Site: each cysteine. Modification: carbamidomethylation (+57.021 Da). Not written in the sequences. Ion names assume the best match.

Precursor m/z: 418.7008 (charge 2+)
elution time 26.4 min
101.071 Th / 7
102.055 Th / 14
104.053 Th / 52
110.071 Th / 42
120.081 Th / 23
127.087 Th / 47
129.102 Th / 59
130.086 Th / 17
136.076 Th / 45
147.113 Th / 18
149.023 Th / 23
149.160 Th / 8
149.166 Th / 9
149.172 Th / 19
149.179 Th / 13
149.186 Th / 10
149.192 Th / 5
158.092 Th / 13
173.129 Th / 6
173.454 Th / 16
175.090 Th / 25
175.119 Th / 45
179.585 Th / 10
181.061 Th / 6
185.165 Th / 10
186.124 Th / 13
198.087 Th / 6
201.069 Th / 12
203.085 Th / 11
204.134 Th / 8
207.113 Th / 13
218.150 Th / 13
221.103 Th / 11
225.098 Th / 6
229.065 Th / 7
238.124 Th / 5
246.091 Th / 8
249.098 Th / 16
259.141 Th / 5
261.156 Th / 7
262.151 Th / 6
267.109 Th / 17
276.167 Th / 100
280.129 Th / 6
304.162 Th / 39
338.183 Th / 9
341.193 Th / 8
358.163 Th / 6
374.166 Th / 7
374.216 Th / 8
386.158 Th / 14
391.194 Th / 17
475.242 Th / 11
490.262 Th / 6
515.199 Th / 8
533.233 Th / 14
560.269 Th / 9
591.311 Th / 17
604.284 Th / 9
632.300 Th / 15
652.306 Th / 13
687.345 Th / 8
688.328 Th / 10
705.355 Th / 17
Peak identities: 175.119: y1+ +R, 276.167: y2+ +T, 391.194: y3+ +N(+0.98), 490.262: y4+ +V, 591.311: y5+ +T, 705.355: y6+ +N, 246.091: b2+ +MN, 158.092: y1-NH3+, 259.141: y2-NH3+, 374.166: y3-NH3+, 687.345: y6-H2O+, 688.328: y6-NH3+, 229.065: b2-NH3+, 104.053: Imm-M
Rank 1: MNTVN(+0.98)TR - very strong, 99%
Formula: C32H57N11O13S
Calculated monoisotopic mass: 835.3858 Da
Error: +1.5 ppm
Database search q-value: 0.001

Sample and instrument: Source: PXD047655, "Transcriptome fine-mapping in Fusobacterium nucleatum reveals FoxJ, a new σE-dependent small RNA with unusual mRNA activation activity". Organism of origin: Fusobacterium nucleatum subsp. nucleatum ATCC 23726. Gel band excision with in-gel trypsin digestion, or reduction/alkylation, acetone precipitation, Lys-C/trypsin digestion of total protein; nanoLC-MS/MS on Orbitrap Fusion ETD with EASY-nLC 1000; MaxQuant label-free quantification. Sample details: strain: ATCC 23726; material: cells; genome: NZ_CP028109.1. Peptides were produced with trypsin as the protease. Fragmentation by HCD; spectra measured on Orbitrap Fusion.